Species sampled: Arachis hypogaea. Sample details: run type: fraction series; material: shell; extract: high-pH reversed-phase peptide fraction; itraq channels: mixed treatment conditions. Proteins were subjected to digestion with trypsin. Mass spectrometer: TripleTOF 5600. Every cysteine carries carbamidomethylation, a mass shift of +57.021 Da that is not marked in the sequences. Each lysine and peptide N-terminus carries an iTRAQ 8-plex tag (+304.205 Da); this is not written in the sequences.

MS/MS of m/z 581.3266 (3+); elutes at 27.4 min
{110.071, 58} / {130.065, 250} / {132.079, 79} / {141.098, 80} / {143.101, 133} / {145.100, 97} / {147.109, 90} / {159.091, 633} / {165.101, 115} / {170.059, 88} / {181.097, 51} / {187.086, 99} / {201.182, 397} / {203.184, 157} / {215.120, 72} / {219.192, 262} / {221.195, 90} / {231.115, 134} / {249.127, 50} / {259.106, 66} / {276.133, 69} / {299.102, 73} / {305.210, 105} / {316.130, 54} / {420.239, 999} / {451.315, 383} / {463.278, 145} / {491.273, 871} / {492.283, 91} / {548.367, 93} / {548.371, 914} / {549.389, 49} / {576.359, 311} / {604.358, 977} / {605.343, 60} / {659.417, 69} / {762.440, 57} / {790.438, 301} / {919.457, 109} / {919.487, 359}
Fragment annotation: 451.315 [y1 +K], 548.371 [y2 +P], 420.239 [b1 +D], 491.273 [b2 +A], 604.358 [b3 +L], 790.438 [b4 +W], 919.487 [b5 +E], 463.278 [a2], 576.359 [a3], 762.440 [a4], 276.133 [int(FQ)], 316.130 [int(WE)], 159.091 [imm W], 305.210 [intact tag]
Match: DALWEFQPK
Assignment confidence: 99%
Mass error: -4.6 ppm
Bond coverage: 7 of 8
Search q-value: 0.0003
Protein match: V-type proton ATPase catalytic subunit A (Ahy_A04g021649, A0A445DLJ6)
Location: 217-225